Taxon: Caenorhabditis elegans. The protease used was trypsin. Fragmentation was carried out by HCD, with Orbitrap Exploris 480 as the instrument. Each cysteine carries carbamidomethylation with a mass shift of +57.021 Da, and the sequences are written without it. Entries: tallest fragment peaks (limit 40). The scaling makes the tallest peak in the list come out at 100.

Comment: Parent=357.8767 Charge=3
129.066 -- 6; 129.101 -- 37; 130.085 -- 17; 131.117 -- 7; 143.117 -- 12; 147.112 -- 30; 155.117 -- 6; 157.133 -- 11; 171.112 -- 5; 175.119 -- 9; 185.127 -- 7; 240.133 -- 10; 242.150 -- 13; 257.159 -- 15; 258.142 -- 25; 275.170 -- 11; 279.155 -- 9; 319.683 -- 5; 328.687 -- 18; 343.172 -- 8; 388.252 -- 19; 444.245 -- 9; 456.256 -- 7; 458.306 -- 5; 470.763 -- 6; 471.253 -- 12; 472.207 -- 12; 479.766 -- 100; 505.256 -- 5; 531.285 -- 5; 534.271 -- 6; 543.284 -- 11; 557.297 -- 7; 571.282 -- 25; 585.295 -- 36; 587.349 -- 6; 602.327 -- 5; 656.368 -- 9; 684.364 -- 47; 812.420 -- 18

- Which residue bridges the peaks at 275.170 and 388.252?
  The gap comes to 113.082. The residue that fits is leucine or isoleucine (L/I), residue mass 113.084.

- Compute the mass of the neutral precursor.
  From (m/z − 1.00728) × 3 we get 1070.608 Da.

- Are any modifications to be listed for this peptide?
  Negative.

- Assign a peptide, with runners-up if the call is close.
  LARDEVLQK
Posterior probability: 0.99
Other contenders: -

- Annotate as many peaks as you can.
  y1-H2O = 129.10, y1-NH3 = 130.09, y1 = 147.11, a2 = 157.13, b2 = 185.13, internal LQ = 242.15, y2-H2O = 257.16, y2-NH3 = 258.14, y2 = 275.17, internal ARD = 343.17, y3 = 388.25, y7^2+ = 444.25, b4 = 456.26, y8-H2O^2+ = 470.76, y8-NH3^2+ = 471.25, y8^2+ = 479.77, a5 = 557.30, b5 = 585.30, a6 = 656.37, b6 = 684.36